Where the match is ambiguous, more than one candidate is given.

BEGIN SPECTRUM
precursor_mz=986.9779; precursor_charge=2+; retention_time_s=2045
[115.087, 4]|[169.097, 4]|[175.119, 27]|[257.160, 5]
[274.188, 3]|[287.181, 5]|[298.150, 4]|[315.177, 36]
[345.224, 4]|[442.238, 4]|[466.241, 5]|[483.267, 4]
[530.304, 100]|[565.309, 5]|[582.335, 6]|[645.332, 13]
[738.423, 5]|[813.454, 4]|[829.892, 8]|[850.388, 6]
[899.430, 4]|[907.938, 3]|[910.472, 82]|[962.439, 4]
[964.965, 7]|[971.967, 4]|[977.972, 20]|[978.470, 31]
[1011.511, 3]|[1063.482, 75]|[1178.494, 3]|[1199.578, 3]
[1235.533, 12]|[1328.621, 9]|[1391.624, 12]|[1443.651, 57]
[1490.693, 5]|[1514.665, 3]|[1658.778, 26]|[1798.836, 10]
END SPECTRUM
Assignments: y1 at 175.119, y2 at 274.188, y3 at 345.224, y5 at 530.304, y6 at 645.332, y9 at 962.439, y10 at 1063.482, y12 at 1235.533, y14 at 1391.624, y15 at 1490.693, y17 at 1658.778, y17++ at 829.892, y18++ at 907.938, b3 at 315.177, b5 at 483.267, b6 at 582.335, b8 at 738.423, b10 at 910.472, b11 at 1011.511, b13 at 1199.578, b14 at 1328.621, b15 at 1443.651, b18++ at 850.388, b19 at 1798.836, y2-NH3 at 257.160, y4-NH3 at 442.238, y18-NH3++ at 899.430, b3-NH3 at 298.150, b5-NH3 at 466.241, b6-NH3 at 565.309, a3 at 287.181, precursor-H2O++ at 977.972, precursor-NH3++ at 978.470, PA internal at 169.097
First choice: SARPAVGVGDTGMEDANAVR
Assignment confidence: 0.99
Competing matches: n/a
PTMs: none
Calculated mass: 1971.9432 Da
Precursor error: -1.0 ppm
Cleavages seen: 13 of 19
Protein match: Sialic acid-binding Ig-like lectin 12 (SIGLEC12, Q96PQ1)
Location: 509-528
Neutral mass: 1971.941 Da
Order not shown by the fragments: S1-A2, P4-A5, G7-V8, G9-D10, G12-M13, A16-N17

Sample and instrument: The sample derives from Homo sapiens. Enzyme used for proteolysis: trypsin. MS2 fragmentation method: HCD.